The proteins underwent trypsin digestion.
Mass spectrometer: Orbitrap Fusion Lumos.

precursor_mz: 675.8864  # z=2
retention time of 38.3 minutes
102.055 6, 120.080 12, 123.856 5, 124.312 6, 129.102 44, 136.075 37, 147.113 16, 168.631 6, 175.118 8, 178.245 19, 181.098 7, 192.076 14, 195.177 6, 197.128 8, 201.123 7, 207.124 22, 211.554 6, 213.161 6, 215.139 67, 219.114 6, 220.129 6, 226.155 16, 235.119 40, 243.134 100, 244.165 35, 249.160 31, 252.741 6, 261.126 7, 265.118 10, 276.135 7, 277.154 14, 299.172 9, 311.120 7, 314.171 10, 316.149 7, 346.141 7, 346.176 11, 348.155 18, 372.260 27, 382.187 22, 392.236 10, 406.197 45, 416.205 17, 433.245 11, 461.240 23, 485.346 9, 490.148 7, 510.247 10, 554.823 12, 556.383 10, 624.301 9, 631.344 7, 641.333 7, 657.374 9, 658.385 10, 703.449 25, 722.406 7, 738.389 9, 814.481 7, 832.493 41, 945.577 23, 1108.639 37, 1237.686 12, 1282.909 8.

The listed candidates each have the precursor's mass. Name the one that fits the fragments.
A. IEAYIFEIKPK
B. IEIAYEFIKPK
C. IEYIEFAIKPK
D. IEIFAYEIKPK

C; IEYIEFAIKPK. b and y ions matched to peaks: 9 for A, 8 for B, 13 for C and 8 for D.

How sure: almost certain
Matched peaks: 102.055 [E immonium]; 120.080 [F immonium]; 129.102 [y_1-H2O]; 136.075 [Y immonium]; 147.113 [y_1]; 215.139 [a_2]; 219.114 [internal FA]; 226.155 [y_2-H2O]; 243.134 [b_2]; 244.165 [y_2]; 249.160 [internal YI-CO]; 277.154 [internal YI]; 348.155 [internal EFA]; 372.260 [y_3]; 406.197 [b_3]; 461.240 [internal IEFA]; 485.346 [y_4]; 554.823 [y_9^2]; 556.383 [y_5]; 703.449 [y_6]; 814.481 [y_7-H2O]; 832.493 [y_7]; 945.577 [y_8]; 1108.639 [y_9]; 1237.686 [y_10]